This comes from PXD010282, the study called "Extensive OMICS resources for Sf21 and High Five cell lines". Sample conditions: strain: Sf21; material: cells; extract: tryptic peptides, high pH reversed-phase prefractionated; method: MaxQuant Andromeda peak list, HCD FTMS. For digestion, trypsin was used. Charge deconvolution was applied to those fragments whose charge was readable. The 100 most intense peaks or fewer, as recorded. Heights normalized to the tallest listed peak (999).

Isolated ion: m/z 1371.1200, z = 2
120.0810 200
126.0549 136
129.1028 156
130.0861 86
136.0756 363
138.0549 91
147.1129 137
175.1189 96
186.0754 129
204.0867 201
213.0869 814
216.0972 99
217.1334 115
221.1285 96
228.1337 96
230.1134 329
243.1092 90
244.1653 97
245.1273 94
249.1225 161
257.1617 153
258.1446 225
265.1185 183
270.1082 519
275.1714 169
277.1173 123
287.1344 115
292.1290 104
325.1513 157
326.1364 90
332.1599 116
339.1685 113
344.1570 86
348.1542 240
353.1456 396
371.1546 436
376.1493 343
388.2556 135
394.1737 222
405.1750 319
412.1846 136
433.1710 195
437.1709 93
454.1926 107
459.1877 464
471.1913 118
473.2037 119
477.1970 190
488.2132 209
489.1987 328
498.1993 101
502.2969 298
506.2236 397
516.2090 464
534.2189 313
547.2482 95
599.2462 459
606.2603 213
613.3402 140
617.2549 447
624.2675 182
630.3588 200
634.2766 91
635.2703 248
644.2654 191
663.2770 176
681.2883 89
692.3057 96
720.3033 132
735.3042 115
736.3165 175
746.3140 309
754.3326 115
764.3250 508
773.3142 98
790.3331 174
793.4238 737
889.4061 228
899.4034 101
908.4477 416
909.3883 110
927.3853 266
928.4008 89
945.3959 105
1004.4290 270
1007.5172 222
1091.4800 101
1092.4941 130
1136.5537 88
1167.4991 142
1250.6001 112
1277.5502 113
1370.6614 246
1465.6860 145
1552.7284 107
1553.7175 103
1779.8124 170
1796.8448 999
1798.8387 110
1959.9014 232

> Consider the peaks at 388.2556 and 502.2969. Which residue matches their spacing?
Difference 114.0413, in line with asparagine (N) (residue mass 114.0429).

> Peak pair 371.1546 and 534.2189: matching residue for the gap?
For a gap of 163.0643, the match is tyrosine (Y), with residue mass 163.0633.

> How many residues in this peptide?
The peptide has 23 residues.

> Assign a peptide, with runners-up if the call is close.
1. TGPDYTFYPFSSQNEVDYQNLQK - 0.99

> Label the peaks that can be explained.
120.08: imm. F; 129.10: y1-18; 130.09: y1-17; 136.08: imm. Y; 147.11: y1; 213.09: PD internal; 216.10: SQ internal; 217.13: PF-28 internal; 221.13: TF-28 internal; 228.13: a3; 243.11: QN internal; 245.13: PF internal; 249.12: TF internal; 257.16: y2-18; 258.14: y2-17; 265.12: YT internal; 270.11: GPD internal; 275.17: y2; 292.13: YQ internal; 332.16: PFS internal; 353.15: b4-18; 371.15: b4; 376.15: PDY internal; 388.26: y3; 394.17: YTF-18 internal; 412.18: YTF internal; 433.17: GPDY internal; 477.20: PDYT internal; 502.30: y4; 506.22: a5; 516.21: b5-18; 534.22: b5; 547.25: PFSSQ internal; 613.34: y5-17; 617.25: b6-18; 624.27: PDYTF internal; 630.36: y5; 635.27: b6; 764.33: b7-18; 793.42: y6; 908.45: y7; 927.39: b8-18; 945.40: b8; 1007.52: y8; 1136.55: y9; 1250.60: y10; 1465.69: y12; 1552.73: y13; 1779.81: y15-17; 1796.84: y15; 1959.90: y16